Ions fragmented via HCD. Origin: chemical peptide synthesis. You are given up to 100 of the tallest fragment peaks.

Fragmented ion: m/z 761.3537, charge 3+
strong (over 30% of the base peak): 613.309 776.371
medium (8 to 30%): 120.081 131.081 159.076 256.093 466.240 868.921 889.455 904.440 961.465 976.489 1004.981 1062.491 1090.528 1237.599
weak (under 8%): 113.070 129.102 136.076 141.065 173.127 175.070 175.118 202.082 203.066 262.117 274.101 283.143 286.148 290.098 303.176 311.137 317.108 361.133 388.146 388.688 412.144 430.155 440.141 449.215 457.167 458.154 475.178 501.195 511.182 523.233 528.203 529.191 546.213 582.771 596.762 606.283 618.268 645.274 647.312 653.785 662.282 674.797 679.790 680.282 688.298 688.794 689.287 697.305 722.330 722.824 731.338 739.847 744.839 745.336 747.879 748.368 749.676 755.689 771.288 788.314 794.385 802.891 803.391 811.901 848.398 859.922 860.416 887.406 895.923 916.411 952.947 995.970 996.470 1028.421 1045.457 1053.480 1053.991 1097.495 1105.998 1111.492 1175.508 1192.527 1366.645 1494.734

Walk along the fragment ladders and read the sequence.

The precursor's neutral mass is 2281.039 Da, given m/z 761.3537 and charge 3+.

y series, C-terminal end first, starting from the mass of water plus a proton (19.018):
y1 175.118: +156.100 = R
y2 303.176: +128.058 = Q
y3 466.240: +163.064 = Y
y4 613.309: +147.069 = F
y5 776.371: +163.062 = Y
y6 889.455: +113.084 = L/I
y7 976.489: +87.034 = S
y8 1090.528: +114.039 = N
y9 1237.599: +147.071 = F
y10 1366.645: +129.046 = E
y11 1494.734: +128.089 = K
Subtract the last y ion from the whole peptide (MH+): 787.31 = residues left unassigned

b ladder, starting at 1.007 for a proton, read from the N-terminus:
b2 159.076: +158.069 = possibly A + S, or G + T (order not shown)
b3 274.101: +115.025 = D
b4 361.133: +87.032 = S
b5 475.178: +114.045 = N
b6 546.213: +71.035 = A
b8 788.314: +242.101 = possibly N + Q (order not shown)
b9 916.411: +128.097 = K
b10 1045.457: +129.046 = E
b11 1192.527: +147.070 = F

Sequence with mass gaps: <gap 158.069>DSNA<gap 242.101>KEFNSLYFYQR. Any L could be I.

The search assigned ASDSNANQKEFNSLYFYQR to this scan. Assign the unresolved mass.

158.069 Da is AS, whose residues add up to 158.069.
242.101 Da is NQ, whose residues add up to 242.102.
Whole peptide: calculated 2281.040 Da, measured 2281.039.

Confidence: very high
What each peak is: y_1 175.118; y_2 303.176; y_3 466.240; y_4 613.309; y_5 776.371; y_5^2+ 388.688; y_6 889.455; y_7 976.489; y_8 1090.528; y_9 1237.599; y_10 1366.645; y_11 1494.734; y_11^2+ 747.879; y_12^2+ 811.901; y_13^2+ 868.921; y_14^2+ 904.440; y_15^2+ 961.465; y_16^2+ 1004.981; y_17^2+ 1062.491; y_18^2+ 1105.998; b_2 159.076; b_3 274.101; b_4 361.133; b_5 475.178; b_6 546.213; b_8 788.314; b_9 916.411; b_10 1045.457; b_10^2+ 523.233; b_11 1192.527; b_11^2+ 596.762; b_12^2+ 653.785; b_13^2+ 697.305; y_2-17 286.148; y_3-17 449.215; y_12-18^2+ 802.891; y_12-17^2+ 803.391; y_13-18^2+ 859.922; y_13-17^2+ 860.416; y_14-17^2+ 895.923; y_15-17^2+ 952.947; y_16-18^2+ 995.970; y_16-17^2+ 996.470; y_17-18^2+ 1053.480; y_17-17^2+ 1053.991; y_18-17^2+ 1097.495; b_2-18 141.065; b_3-18 256.093; b_5-18 457.167; b_5-17 458.154; b_6-18 528.203; b_6-17 529.191; b_8-17 771.288; b_10-17 1028.421; b_11-17 1175.508; b_12-17^2+ 645.274; b_13-18^2+ 688.298; b_13-17^2+ 688.794; b_14-18^2+ 744.839; b_14-17^2+ 745.336; a_2 131.081; int. SD-28 175.070; int. SN 202.082; int. SD 203.066; int. FN 262.117; int. YF-28 283.143; int. SDS 290.098; int. YF 311.137; int. DSN 317.108; int. DSNA 388.146; F immonium 120.081; Y immonium 136.076